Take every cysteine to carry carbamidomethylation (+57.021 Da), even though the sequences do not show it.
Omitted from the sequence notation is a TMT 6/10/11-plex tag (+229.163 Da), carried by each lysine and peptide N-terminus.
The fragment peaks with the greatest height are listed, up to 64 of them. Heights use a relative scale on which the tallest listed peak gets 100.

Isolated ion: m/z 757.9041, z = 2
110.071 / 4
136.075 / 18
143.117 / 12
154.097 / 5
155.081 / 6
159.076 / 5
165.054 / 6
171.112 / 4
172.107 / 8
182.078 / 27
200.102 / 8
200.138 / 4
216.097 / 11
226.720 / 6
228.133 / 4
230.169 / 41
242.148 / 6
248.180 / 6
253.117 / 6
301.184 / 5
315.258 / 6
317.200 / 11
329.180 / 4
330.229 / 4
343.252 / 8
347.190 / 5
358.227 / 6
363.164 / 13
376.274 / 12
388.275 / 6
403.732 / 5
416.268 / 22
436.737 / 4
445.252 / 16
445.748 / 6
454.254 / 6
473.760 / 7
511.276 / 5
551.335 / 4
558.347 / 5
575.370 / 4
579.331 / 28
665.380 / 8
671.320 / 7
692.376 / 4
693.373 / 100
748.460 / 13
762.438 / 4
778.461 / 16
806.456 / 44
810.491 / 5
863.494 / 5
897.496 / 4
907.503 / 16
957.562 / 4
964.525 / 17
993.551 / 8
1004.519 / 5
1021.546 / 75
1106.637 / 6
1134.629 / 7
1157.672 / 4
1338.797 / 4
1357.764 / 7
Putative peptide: SVYNITGGIQAY, 99%
Elemental formula: C66[13C]4H108N15[15N]O21; Monoisotopic mass: 1513.7979 Da; Precursor mass error: -2.8 ppm; Share of listed intensity explained: 73%; Observed mass: 1513.794 Da; Termini: one end was not made by the enzyme; Order taken from the database: none
Peak assignments:
110.071 / 4 (none)
136.075 / 18 (immonium Y)
143.117 / 12 (int GI-CO)
154.097 / 5 (none)
155.081 / 6 (none)
159.076 / 5 (int TG)
165.054 / 6 (none)
171.112 / 4 (int GI)
172.107 / 8 (int QA-CO)
182.078 / 27 (y1)
200.102 / 8 (int QA)
200.138 / 4 (int NI-CO)
216.097 / 11 (int TGG)
226.720 / 6 (none)
228.133 / 4 (int NI)
230.169 / 41 (whole tag)
242.148 / 6 (int IQ)
248.180 / 6 (none)
253.117 / 6 (y2)
301.184 / 5 (none)
315.258 / 6 (none)
317.200 / 11 (b1)
329.180 / 4 (int NIT)
330.229 / 4 (none)
343.252 / 8 (none)
347.190 / 5 (none)
358.227 / 6 (none)
363.164 / 13 (y3-H2O)
376.274 / 12 (none)
388.275 / 6 (a2)
403.732 / 5 (none)
416.268 / 22 (b2)
436.737 / 4 (none)
445.252 / 16 (none)
445.748 / 6 (none)
454.254 / 6 (none)
473.760 / 7 (none)
511.276 / 5 (none)
551.335 / 4 (a3)
558.347 / 5 (none)
575.370 / 4 (none)
579.331 / 28 (b3)
665.380 / 8 (a4)
671.320 / 7 (none)
692.376 / 4 (none)
693.373 / 100 (b4)
748.460 / 13 (none)
762.438 / 4 (none)
778.461 / 16 (a5)
806.456 / 44 (b5)
810.491 / 5 (none)
863.494 / 5 (none)
897.496 / 4 (none)
907.503 / 16 (b6)
957.562 / 4 (none)
964.525 / 17 (b7)
993.551 / 8 (a8)
1004.519 / 5 (b8-NH3)
1021.546 / 75 (b8)
1106.637 / 6 (a9)
1134.629 / 7 (b9)
1157.672 / 4 (none)
1338.797 / 4 (none)
1357.764 / 7 (none)

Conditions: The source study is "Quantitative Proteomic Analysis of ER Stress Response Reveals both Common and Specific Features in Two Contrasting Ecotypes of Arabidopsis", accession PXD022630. Sample source (organism): Arabidopsis thaliana. Conditions of this sample: material: whole seedlings. The sample was digested using trypsin. Instrument: Q Exactive (fragmentation by HCD).